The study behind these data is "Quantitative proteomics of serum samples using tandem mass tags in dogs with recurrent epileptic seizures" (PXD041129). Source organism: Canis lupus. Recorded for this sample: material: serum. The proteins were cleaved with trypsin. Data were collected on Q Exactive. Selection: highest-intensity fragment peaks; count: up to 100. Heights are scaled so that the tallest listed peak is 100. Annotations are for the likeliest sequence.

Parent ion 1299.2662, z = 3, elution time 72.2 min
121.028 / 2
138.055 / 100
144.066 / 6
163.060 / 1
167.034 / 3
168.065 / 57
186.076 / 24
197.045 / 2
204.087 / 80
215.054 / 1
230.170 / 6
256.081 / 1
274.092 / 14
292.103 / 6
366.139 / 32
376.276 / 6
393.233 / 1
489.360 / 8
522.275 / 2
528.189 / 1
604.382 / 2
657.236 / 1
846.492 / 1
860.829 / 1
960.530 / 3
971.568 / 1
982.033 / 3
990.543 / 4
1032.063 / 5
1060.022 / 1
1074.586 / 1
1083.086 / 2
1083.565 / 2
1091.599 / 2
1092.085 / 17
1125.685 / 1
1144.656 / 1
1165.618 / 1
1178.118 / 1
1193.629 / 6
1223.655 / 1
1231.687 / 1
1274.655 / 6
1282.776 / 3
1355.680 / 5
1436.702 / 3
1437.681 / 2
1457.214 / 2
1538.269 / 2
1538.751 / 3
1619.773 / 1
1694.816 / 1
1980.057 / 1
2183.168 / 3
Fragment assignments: y1 +K[TMT6plex] (376.28); y2 +I (489.36); y3 +D (604.38); y5 +NQ (846.49); y6 +N (960.53); y8 +AI (1144.66); y9 +S (1231.69); b1 +[TMT6plex]-Y (393.23); b2 +E (522.28); HexNAc fragment oxonium (138.06); HexNAc fragment oxonium (144.07); HexNAc-2H2O oxonium (168.07); HexNAc-H2O oxonium (186.08); HexNAc oxonium (204.09); NeuAc-H2O oxonium (274.09); NeuAc oxonium (292.10); HexHexNAc oxonium (366.14); Hex2HexNAc oxonium (528.19); HexHexNAcNeuAc oxonium (657.24); Y0++ (990.54); Y1++ (1092.09); Y2++ (1193.63); Y3++ (1274.66); Y4++ (1355.68); Y5++ (1436.70); Y1 (2183.17); whole tag (230.17)
Best match: [TMT6plex]-YEN[Glycan:HexNAc4Hex5NeuAc1]LSAINNQDIK[TMT6plex] isolated at M+2
Chance of being right: 90%
Formula: C154[13C]8H263N25[15N]2O81
Bond coverage: 9 of 12
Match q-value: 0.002
Precursor neutral mass: 3894.777 Da (M+2 peak)